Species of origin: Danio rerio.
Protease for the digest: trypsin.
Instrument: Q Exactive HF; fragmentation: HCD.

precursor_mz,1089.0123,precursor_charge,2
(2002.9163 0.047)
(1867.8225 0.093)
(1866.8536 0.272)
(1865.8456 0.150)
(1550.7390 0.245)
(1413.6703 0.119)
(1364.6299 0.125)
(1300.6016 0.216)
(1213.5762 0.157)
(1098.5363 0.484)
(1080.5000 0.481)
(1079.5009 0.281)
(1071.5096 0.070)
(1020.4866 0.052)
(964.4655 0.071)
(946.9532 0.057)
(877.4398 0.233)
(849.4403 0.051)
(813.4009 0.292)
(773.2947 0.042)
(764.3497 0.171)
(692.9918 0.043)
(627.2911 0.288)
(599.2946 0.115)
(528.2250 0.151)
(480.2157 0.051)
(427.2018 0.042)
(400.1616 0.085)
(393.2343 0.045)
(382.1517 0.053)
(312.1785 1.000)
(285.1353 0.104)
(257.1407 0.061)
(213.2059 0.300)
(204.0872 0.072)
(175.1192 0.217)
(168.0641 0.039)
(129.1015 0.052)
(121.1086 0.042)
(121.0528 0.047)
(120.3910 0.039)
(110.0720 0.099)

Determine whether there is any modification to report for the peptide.
Yes, report deamidation on N9.

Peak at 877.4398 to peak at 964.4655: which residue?
Observed 87.0257, residue mass 87.0320, matched to serine (S).

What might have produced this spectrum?
HFDQVHLSN[+0.9840]GLDWSLDHR
Match confidence: very high

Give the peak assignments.
110.0720 -> imm(H), 175.1192 -> y1, 257.1407 -> a2, 285.1353 -> b2, 312.1785 -> y2, 382.1517 -> b3-H2O, 400.1616 -> b3, 427.2018 -> y3, 528.2250 -> b4, 599.2946 -> a5, 627.2911 -> b5, 764.3497 -> b6, 813.4009 -> y6, 849.4403 -> a7, 877.4398 -> b7, 946.9532 -> y16(2+), 964.4655 -> b8, 1020.4866 -> y17(2+), 1079.5009 -> b9, 1080.5000 -> parent-NH3(2+), 1098.5363 -> y9, 1213.5762 -> y10, 1300.6016 -> y11, 1364.6299 -> b12, 1413.6703 -> y12, 1550.7390 -> y13, 1865.8456 -> b16, 1866.8536 -> b16 iso1, 2002.9163 -> b17

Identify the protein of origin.
Regucalcin (rgn, Q6TLF6), residues 142 to 159.